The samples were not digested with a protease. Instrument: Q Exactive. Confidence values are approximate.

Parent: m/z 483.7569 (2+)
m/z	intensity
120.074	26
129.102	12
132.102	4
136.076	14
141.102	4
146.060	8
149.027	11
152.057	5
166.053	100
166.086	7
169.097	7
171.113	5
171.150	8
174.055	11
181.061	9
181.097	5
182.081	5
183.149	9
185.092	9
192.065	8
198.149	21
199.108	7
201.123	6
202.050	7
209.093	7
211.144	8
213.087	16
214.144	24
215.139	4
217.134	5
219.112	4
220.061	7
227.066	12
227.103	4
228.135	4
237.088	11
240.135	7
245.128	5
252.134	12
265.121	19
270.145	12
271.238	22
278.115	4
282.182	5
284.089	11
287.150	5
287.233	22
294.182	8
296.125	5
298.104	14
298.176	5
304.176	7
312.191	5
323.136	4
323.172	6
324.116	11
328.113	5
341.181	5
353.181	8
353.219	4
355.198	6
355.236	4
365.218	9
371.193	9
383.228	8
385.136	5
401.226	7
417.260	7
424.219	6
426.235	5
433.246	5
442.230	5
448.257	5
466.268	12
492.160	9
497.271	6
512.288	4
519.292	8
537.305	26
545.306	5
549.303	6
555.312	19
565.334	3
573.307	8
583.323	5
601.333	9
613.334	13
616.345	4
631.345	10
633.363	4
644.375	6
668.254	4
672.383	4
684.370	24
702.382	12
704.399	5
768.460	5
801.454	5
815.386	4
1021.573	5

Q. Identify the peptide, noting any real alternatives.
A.
* TPATLFAVM[Oxidation] | high, 99%

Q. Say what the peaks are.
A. 166.05 (y1) | 171.11 (a2) | 181.10 (b2-H2O) | 199.11 (b2) | 201.12 (y2-CH4SO) | 252.13 (b3-H2O) | 265.12 (y2) | 270.15 (b3) | 353.18 (b4-H2O) | 371.19 (b4) | 383.23 (internal PATL) | 433.25 (internal ATLF) | 466.27 (b5-H2O) | 601.33 (internal PATLFA) | 613.33 (b6-H2O) | 631.35 (b6) | 633.36 (y6-CH4SO) | 684.37 (b7-H2O) | 702.38 (b7) | 704.40 (y7-CH4SO) | 801.45 (b8)

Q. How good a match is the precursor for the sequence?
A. The calculated m/z is 483.7519, so the error is +10.4 ppm.